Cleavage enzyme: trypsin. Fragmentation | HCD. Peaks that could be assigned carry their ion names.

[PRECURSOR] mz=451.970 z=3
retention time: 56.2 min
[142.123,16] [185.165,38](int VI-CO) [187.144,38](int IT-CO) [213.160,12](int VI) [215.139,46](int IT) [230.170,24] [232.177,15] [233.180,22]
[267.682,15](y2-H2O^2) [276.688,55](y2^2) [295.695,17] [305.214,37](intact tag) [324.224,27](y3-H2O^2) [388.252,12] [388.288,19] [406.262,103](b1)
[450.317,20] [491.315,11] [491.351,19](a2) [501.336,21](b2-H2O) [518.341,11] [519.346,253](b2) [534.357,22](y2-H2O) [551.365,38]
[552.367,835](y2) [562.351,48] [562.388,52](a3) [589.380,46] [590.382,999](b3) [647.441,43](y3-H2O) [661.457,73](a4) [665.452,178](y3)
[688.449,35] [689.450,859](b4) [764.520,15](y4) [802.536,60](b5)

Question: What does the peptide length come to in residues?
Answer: The peptide is 7 residues long.

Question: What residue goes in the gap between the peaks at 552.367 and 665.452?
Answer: The interval measures 113.085 and matches leucine or isoleucine (L/I), residue mass 113.084.

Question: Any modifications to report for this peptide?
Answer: Yes, the peptide has a TMTpro tag on the N-terminus and a TMTpro tag on K7.

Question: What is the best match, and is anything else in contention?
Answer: [+304.2071]-TLAVITK[+304.2071]
Confidence: fairly high, 95%